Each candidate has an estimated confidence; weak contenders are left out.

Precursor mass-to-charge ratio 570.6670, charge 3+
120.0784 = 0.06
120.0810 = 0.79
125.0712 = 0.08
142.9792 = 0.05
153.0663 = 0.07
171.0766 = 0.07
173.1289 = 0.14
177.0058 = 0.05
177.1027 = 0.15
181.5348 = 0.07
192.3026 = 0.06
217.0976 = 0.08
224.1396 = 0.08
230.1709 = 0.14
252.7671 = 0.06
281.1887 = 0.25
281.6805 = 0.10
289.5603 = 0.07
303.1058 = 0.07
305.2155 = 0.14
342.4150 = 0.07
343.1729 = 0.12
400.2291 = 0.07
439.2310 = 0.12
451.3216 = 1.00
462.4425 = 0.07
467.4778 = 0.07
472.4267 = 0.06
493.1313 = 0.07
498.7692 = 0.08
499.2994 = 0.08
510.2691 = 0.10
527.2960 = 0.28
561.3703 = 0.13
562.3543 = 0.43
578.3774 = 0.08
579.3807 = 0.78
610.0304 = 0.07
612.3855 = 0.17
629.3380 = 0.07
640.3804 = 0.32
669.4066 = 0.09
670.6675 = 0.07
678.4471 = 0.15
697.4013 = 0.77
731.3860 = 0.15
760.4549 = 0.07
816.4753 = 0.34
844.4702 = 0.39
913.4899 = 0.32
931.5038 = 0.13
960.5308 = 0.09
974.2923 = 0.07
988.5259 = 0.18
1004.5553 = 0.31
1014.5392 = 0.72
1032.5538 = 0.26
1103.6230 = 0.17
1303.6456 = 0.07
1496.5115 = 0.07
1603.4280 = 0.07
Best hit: ADRLAIGFSTVQK(+304.21), 99%
Formula: C70[13C]7H129N19[15N]2O22
Theoretical neutral mass: 1708.9797 Da
Matched intensity: 71%
Backbone bonds with an ion: 9 of 12
Organism: Mus musculus
Annotated peaks:
120.0784 = 0.06 <?>
120.0810 = 0.79 <Imm-F>
125.0712 = 0.08 <?>
142.9792 = 0.05 <?>
153.0663 = 0.07 <?>
171.0766 = 0.07 <?>
173.1289 = 0.14 <?>
177.0058 = 0.05 <?>
177.1027 = 0.15 <?>
181.5348 = 0.07 <?>
192.3026 = 0.06 <?>
217.0976 = 0.08 <?>
224.1396 = 0.08 <?>
230.1709 = 0.14 <?>
252.7671 = 0.06 <?>
281.1887 = 0.25 <?>
281.6805 = 0.10 <y2-NH3 2+>
289.5603 = 0.07 <?>
303.1058 = 0.07 <?>
305.2155 = 0.14 <tag ion>
342.4150 = 0.07 <?>
343.1729 = 0.12 <b3>
400.2291 = 0.07 <?>
439.2310 = 0.12 <b4-NH3>
451.3216 = 1.00 <y1>
462.4425 = 0.07 <?>
467.4778 = 0.07 <?>
472.4267 = 0.06 <?>
493.1313 = 0.07 <?>
498.7692 = 0.08 <?>
499.2994 = 0.08 <a5>
510.2691 = 0.10 <b5-NH3>
527.2960 = 0.28 <b5>
561.3703 = 0.13 <y2-H2O>
562.3543 = 0.43 <y2-NH3>
578.3774 = 0.08 <?>
579.3807 = 0.78 <y2>
610.0304 = 0.07 <?>
612.3855 = 0.17 <a6>
629.3380 = 0.07 <?>
640.3804 = 0.32 <b6>
669.4066 = 0.09 <a7>
670.6675 = 0.07 <?>
678.4471 = 0.15 <y3>
697.4013 = 0.77 <b7>
731.3860 = 0.15 <?>
760.4549 = 0.07 <?>
816.4753 = 0.34 <a8>
844.4702 = 0.39 <b8>
913.4899 = 0.32 <b9-H2O>
931.5038 = 0.13 <b9>
960.5308 = 0.09 <?>
974.2923 = 0.07 <?>
988.5259 = 0.18 <?>
1004.5553 = 0.31 <a10>
1014.5392 = 0.72 <b10-H2O>
1032.5538 = 0.26 <b10>
1103.6230 = 0.17 <?>
1303.6456 = 0.07 <?>
1496.5115 = 0.07 <?>
1603.4280 = 0.07 <?>

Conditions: Species: Mus musculus. Cortex synaptic (Triton-insoluble) fraction; urea/thiourea extraction, barocycler trypsin digestion, TMTpro 16plex labelling, high-pH reversed-phase fractionation with concatenation; nanoLC C18 on Orbitrap Eclipse with FAIMS (CV -45/-60/-75), HCD MS2. The sample: strain: Ts65Dn x B6C3F1 offspring; material: cerebral cortex synaptic fraction; extract: Triton-insoluble synaptic fraction. The digesting enzyme was trypsin.